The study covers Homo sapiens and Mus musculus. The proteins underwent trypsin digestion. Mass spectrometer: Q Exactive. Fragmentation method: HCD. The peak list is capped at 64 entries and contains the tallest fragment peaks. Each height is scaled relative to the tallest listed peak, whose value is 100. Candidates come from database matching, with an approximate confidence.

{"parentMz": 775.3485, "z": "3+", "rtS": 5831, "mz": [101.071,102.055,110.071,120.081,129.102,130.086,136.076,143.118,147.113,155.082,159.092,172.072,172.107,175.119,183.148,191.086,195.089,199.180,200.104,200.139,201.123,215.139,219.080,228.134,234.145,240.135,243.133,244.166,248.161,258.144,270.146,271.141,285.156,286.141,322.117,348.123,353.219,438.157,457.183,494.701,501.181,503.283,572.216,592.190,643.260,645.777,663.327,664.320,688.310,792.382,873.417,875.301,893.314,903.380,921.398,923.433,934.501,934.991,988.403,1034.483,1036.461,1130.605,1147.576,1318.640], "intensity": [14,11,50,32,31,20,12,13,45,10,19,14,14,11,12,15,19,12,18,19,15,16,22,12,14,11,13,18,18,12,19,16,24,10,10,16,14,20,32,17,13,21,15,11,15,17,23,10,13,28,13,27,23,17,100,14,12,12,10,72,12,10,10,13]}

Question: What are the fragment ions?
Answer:
147.113  y1 +K
503.283  y5
921.398  y8 +EEC(cam)
1034.483  y9 +I
1147.576  y10 +L
1318.640  y12 +GN
219.080  b2 +M(ox)A
348.123  b3 +E
592.190  b5 +DE
893.314  b8 +AET
129.102  y1-H2O
130.086  y1-NH3
258.144  y2-H2O
903.380  y8-H2O
155.082  b2-CH4SO
875.301  b8-H2O
988.403  b9-H2O
191.086  a2
228.134  internal GGL
285.156  internal IGN
102.055  imm E

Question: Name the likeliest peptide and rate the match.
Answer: M(ox)AEDEAETIGNLIEEC(cam)GGLEK
Probability correct: 99%
Other possibilities: nothing close

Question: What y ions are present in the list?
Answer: y1, y5, y8, y9, y10 and y12.

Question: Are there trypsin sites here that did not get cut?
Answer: None.

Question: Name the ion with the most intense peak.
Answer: The ion y8 accounts for m/z 921.398: the last 8 residues (EECGGLEK), charge 1+.